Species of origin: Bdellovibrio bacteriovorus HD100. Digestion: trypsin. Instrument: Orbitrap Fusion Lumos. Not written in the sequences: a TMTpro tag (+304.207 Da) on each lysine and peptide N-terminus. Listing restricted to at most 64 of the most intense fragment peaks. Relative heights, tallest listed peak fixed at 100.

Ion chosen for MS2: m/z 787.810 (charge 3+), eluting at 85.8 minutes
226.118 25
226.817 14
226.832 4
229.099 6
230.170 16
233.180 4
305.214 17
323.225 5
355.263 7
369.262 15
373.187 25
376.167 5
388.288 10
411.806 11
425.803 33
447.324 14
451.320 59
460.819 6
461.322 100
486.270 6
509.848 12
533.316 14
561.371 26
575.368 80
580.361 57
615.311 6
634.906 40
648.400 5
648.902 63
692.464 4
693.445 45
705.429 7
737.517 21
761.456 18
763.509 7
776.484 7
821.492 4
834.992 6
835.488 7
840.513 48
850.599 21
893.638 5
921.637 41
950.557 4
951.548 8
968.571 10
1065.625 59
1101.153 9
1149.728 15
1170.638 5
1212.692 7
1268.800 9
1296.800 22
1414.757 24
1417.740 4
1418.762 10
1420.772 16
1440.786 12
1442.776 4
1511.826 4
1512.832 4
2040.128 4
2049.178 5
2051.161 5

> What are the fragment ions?
451.320 -> y1; 580.361 -> y2; 693.445 -> y3; 840.513 -> y4; 968.571 -> y5; 1065.625 -> y6; 533.316 -> y6^2+; 1212.692 -> y7; 1440.786 -> y9; 1511.826 -> y10; 737.517 -> b1; 369.262 -> b1^2+; 850.599 -> b2; 425.803 -> b2^2+; 921.637 -> b3; 461.322 -> b3^2+; 509.848 -> b4^2+; 1149.728 -> b5; 575.368 -> b5^2+; 1296.800 -> b6; 648.902 -> b6^2+; 761.456 -> b8^2+; 834.992 -> b9^2+; 950.557 -> y5-H2O; 951.548 -> y5-NH3; 893.638 -> a3; 1268.800 -> a6; 226.118 -> internal PQ; 229.099 -> internal PM; 373.187 -> internal FPQ; 376.167 -> internal PMF; 486.270 -> internal PQFL; 615.311 -> internal PQFLE; 305.214 -> whole tag; 835.488 -> b9^2+ isotope; 1512.832 -> y10 isotope

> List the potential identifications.
KLAPMFPQFLEK, probability 99%